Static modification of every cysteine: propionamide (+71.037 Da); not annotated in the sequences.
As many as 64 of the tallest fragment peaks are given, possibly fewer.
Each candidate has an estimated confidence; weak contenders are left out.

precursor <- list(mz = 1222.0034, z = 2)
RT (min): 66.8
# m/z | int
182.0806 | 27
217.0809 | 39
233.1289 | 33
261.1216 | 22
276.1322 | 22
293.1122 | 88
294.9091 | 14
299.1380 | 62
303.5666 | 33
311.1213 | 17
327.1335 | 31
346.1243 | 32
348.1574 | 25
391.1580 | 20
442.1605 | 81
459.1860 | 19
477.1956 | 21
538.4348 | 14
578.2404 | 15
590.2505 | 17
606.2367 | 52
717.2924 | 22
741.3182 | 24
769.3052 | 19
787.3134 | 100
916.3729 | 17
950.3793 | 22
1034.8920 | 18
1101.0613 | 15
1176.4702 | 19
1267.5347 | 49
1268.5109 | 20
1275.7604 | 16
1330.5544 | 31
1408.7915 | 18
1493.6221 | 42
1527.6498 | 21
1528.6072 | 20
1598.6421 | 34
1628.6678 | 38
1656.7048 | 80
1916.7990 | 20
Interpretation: YYDFQQAVDHPEYPYSEEY
ID confidence: confident
Modified residues: none
Formula: C114H143N23O38
Calculated mass: 2441.9964 Da
Precursor error: -1.7 ppm
Share of listed intensity explained: 77%
Backbone bonds with an ion: 11 of 18
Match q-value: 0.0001
Protein match: Aldo-keto reductase family 1 member C3-like (LOC527068, Q3ZCA6)
Order taken from the database: F4-Q5, V8-H10, P11-E12, P14-Y15, S16-E17
Peak identities:
  787.3134 y6
  293.1122 y2-H2O
  442.1605 b3
  1656.7048 b13
  299.1380 a2
  606.2367 internal PYSEE
  1267.5347 b10
  1493.6221 b12
  217.0809 internal SE
  1598.6421 y13
  233.1289 internal YP-CO
  346.1243 internal SEE
  327.1335 b2
  182.0806 y1
  348.1574 internal PYS
  717.2924 b5
  950.3793 y7
  276.1322 internal FQ
  261.1216 internal YP
  1527.6498 y12
  477.1956 internal PYSE
  391.1580 internal DFQ
  1916.7990 b15
  1176.4702 y9
  769.3052 y6-H2O
  916.3729 b7
  311.1213 y2

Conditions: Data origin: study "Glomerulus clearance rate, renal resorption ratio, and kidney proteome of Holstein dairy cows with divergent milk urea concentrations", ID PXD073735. The sample analysed here came from Bos taurus. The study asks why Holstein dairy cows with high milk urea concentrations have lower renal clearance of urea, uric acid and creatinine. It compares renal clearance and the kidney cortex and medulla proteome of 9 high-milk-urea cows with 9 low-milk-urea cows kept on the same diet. The sample: strain: German Holstein; material: kidney cortex and medulla; medium: total mixed ration, 15% crude protein. Proteins were proteolysed with trypsin. Instrument: Q Exactive HF.